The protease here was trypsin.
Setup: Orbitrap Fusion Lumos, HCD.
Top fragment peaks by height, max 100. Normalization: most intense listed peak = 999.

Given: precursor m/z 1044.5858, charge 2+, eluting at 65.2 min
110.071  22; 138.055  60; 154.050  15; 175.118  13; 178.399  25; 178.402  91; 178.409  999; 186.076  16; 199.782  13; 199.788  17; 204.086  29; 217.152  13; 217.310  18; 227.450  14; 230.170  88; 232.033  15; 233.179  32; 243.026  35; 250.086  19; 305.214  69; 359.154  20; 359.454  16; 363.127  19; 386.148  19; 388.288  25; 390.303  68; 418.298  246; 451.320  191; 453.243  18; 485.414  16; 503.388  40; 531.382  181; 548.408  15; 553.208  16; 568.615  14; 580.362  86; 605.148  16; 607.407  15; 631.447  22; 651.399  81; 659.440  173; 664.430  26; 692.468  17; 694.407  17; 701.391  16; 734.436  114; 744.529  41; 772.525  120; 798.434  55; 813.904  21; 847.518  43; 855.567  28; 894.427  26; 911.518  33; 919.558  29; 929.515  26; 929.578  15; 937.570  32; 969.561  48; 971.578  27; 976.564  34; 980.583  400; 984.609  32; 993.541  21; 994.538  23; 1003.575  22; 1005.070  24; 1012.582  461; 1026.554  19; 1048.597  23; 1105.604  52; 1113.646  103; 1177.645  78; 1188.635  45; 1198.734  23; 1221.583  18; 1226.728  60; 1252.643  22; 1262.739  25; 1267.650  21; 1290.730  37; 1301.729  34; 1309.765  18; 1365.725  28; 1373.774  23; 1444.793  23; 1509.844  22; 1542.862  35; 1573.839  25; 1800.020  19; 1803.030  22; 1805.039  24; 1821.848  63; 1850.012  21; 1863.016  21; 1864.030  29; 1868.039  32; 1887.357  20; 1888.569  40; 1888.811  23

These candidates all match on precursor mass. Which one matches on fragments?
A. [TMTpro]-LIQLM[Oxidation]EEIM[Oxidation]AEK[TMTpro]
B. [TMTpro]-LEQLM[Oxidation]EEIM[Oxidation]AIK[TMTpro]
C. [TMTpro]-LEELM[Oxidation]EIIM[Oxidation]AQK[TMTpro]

The answer is A. Tally of matched b and y ions: 13 for A, 2 for B and 2 for C.

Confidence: very high, 99%
Matched peaks:
305.214 → cleaved tag
390.303 → a1
418.298 → b1
451.320 → y1
503.388 → a2
531.382 → b2
580.362 → y2
631.447 → a3
651.399 → y3
659.440 → b3
734.436 → y4-CH4SO
744.529 → a4
772.525 → b4
798.434 → y4
847.518 → y5-CH4SO
855.567 → b5-CH4SO
911.518 → y5
919.558 → b5
976.564 → y6-CH4SO
984.609 → b6-CH4SO
1012.582 → parent-CH4SO++
1048.597 → b6
1105.604 → y7-CH4SO
1113.646 → b7-CH4SO
1177.645 → b7
1226.728 → b8-CH4SO
1252.643 → y8-CH4SO
1262.739 → a8
1290.730 → b8
1365.725 → y9-CH4SO
1373.774 → b9-CH4SO
1444.793 → b10-CH4SO
1573.839 → b11-CH4SO